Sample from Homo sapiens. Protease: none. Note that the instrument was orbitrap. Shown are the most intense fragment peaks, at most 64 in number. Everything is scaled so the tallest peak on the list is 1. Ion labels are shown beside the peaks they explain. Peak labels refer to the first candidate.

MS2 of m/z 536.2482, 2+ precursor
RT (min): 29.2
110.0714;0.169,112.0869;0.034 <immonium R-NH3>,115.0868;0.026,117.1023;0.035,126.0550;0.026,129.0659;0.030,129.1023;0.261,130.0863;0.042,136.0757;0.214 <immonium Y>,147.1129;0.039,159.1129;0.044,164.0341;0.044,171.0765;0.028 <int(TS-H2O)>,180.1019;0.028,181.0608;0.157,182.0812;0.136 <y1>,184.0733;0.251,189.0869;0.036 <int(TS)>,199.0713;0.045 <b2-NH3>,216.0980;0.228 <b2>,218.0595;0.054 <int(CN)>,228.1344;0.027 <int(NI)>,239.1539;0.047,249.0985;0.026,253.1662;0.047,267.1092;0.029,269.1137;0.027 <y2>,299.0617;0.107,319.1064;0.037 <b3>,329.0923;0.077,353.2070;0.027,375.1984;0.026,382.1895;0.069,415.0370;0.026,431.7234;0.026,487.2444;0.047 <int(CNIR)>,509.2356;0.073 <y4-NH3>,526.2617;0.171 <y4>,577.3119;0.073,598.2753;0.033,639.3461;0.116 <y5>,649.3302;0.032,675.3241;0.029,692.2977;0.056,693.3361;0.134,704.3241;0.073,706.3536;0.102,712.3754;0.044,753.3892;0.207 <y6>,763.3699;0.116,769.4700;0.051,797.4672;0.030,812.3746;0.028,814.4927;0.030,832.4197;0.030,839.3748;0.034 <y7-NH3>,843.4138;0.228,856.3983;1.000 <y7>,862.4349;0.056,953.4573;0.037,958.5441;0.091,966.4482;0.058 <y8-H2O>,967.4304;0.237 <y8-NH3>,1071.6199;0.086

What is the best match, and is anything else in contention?
SQCNIRTSY
Match probability: 0.99
Other possibilities: nothing close

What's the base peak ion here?
Ion y7 is the peak at m/z 856.3983: the last 7 residues (CNIRTSY), charge 1+.

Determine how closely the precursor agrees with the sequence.
The calculated m/z is 536.2480, so the error is +0.3 ppm.

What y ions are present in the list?
y1, y2, y4, y5, y6 and y7.